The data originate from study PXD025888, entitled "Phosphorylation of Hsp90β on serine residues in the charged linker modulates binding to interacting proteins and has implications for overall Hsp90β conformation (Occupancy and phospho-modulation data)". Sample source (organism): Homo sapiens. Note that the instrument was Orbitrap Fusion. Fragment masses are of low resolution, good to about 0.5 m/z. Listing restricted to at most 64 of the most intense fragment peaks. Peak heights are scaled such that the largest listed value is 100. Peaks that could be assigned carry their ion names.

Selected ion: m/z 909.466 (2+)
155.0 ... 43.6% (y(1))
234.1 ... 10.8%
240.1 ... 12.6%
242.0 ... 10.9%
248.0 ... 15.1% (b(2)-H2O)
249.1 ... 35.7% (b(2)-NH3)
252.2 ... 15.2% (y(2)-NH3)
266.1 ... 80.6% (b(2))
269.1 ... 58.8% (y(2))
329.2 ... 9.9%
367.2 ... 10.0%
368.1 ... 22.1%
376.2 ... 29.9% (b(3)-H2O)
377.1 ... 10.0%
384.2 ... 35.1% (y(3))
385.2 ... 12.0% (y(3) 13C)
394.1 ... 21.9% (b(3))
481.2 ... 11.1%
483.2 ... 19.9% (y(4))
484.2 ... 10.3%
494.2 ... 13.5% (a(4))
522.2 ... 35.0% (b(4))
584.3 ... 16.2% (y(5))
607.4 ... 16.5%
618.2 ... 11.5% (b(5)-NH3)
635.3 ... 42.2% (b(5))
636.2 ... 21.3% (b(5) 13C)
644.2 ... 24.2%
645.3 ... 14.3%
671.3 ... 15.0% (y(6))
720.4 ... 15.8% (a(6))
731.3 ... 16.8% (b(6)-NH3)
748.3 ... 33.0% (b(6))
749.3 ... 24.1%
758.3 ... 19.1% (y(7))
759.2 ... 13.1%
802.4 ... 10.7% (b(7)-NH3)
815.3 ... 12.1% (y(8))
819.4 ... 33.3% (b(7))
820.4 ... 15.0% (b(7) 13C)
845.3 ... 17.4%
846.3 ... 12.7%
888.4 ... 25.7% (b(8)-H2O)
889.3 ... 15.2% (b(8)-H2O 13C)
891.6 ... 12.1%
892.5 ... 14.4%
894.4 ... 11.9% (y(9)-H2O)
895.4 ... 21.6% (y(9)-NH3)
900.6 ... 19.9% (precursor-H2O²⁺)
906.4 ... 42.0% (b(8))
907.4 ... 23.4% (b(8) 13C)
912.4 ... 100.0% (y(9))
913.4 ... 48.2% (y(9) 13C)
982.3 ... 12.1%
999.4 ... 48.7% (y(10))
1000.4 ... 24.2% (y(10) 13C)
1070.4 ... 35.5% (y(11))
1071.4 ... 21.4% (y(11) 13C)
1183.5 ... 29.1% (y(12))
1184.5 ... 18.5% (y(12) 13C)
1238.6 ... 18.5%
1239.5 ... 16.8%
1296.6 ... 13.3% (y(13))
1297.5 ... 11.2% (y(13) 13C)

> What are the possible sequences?
HQQQLLASPGSSTVDNK[Label:13C(6)15N(2)]
ID confidence: 99%

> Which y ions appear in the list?
y1, y2, y3, y4, y5, y6, y7, y8, y9, y10, y11, y12 and y13.